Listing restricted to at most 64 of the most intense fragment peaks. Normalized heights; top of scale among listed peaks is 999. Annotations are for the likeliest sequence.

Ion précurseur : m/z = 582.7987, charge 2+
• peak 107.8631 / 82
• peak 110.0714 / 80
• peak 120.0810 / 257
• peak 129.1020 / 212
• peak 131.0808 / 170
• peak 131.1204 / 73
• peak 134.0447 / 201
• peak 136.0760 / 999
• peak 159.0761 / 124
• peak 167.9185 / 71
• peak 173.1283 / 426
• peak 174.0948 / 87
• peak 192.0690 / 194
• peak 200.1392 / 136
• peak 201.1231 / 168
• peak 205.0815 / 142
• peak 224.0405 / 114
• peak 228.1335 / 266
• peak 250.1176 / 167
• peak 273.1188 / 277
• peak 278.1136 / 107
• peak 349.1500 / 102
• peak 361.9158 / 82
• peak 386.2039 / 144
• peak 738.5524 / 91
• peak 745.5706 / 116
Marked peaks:
134.04 y1+
205.08 y2+
159.08 b2+
273.12 b3+
386.20 b4+
131.08 a2+
200.14 internal NI-CO
228.13 internal NI
250.12 internal NY-CO
278.11 internal NY
349.15 internal NYA
136.08 imm Y
Proposed sequence: SANIALINYAD
Conf.: 0.99
Error: +0.5 ppm
Explained intensity: 58%
Protein match: Large ribosomal subunit protein uL2 (rplB, P42919)
Specificity: one end was not made by the enzyme
Order not shown by the fragments: S1-A2, A5-Y9

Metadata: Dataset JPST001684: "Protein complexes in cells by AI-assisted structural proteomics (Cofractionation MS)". Sampled organism(s): Bacillus subtilis subsp. subtilis str. 168. Digestion: trypsin. MS used: Q Exactive.